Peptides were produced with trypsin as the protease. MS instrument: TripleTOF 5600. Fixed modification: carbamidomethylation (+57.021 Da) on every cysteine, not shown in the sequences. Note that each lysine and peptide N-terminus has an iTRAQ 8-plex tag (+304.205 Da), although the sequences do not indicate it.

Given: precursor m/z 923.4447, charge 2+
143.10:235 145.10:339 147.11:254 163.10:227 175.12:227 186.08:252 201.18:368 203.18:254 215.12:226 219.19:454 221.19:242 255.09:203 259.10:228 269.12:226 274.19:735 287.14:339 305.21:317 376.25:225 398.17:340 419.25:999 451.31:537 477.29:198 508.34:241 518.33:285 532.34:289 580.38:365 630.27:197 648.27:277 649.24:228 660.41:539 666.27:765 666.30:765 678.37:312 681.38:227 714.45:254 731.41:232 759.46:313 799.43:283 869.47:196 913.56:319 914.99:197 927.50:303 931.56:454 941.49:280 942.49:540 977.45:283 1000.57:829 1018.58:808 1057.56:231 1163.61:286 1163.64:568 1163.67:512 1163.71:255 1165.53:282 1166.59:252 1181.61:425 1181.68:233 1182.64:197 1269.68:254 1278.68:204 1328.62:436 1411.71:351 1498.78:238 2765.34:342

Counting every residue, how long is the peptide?
Number of residues: 14.

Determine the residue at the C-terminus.
Arginine, R.

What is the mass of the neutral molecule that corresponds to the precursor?
The expression (m/z − 1.00728) × 2 evaluates to 1844.875 Da.

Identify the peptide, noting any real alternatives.
NVYSTPSDFAADVR
Estimated confidence: near certain
Other candidates: none

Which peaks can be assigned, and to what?
y(1) = 175.12 | y(2) = 274.19 | b(1) = 419.25 | b(2) = 518.33 | y(6) = 678.37 | b(3) = 681.38 | b(5) = 869.47 | y(9) = 977.45 | y(11) = 1165.53 | y(12) = 1328.62

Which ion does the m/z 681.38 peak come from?
At m/z 681.38 the ion is b(3), which denotes the first 3 residues (NVY), charge 1+.

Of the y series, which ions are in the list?
y1, y2, y6, y9, y11 and y12.

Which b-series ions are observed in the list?
b1, b2, b3 and b5.